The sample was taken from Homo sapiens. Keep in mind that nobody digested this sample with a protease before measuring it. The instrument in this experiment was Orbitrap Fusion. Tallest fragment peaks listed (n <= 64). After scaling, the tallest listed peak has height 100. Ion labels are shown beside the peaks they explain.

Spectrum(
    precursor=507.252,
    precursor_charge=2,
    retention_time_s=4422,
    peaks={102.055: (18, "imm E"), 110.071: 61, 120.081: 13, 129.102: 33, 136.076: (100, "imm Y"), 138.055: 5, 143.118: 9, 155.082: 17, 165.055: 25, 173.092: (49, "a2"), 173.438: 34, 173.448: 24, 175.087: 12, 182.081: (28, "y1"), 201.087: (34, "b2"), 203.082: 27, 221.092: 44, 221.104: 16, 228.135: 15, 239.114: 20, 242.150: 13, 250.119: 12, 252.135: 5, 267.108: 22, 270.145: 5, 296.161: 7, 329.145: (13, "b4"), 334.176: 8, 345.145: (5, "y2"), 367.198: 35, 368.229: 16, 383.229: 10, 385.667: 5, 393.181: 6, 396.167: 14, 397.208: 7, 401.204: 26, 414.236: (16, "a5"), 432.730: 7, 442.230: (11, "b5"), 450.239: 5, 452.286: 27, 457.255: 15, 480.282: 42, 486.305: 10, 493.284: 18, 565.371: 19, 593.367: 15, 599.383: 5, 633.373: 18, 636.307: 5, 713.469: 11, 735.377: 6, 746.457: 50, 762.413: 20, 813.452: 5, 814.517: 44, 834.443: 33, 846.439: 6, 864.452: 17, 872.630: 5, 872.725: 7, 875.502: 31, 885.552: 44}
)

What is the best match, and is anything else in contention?
AEAGILNYY (confidence 98%)

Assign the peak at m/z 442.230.
For m/z 442.230, the assignment is b5: the first 5 residues (AEAGI), charge 1+.

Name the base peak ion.
m/z 136.076 corresponds to imm Y, i.e. the immonium ion of tyrosine.

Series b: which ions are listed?
b2, b4 and b5.

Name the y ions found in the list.
y1 and y2.